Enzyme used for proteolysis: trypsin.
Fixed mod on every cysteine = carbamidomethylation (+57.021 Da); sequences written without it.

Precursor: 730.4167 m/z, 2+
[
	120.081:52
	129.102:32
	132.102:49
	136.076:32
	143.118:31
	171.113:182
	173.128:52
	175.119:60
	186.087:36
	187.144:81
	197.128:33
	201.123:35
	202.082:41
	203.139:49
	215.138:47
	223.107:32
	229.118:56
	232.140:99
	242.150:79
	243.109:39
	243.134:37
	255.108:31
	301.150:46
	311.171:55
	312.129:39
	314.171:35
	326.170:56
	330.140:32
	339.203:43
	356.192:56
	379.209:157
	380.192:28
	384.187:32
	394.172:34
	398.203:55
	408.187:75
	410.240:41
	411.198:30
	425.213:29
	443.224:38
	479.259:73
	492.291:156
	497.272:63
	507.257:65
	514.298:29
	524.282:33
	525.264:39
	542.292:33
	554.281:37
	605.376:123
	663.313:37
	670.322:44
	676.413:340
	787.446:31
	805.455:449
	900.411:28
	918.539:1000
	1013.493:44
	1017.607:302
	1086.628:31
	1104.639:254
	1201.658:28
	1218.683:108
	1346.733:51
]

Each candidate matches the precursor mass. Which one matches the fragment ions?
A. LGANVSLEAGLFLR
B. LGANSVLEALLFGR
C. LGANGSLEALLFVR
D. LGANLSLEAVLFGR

Choice B (LGANSVLEALLFGR). b and y ion matches: 12 for A, 17 for B, 7 for C and 10 for D.

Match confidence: 99%
Ion assignments: y8 = 918.539, y7 = 805.455, y6 = 676.413, y9 = 1017.607, y10 = 1104.639, b2 = 171.113, y3 = 379.209, y4 = 492.291, y5 = 605.376, y11 = 1218.683, y2 = 232.140, b3 = 242.150, y1 = 175.119, b4 = 356.192, imm F = 120.081, y13 = 1346.733, LE-28 internal = 215.138, NSV internal = 301.150, NS internal = 202.082, b6-17 = 525.264, GAN internal = 243.109, b5 = 443.224, LE internal = 243.134, AN internal = 186.087, LEA internal = 314.171, b6-18 = 524.282, b6 = 542.292, GANS internal = 330.140, a2 = 143.118, y7-18 = 787.446, y10-18 = 1086.628, b5-18 = 425.213, a6 = 514.298, y11-17 = 1201.658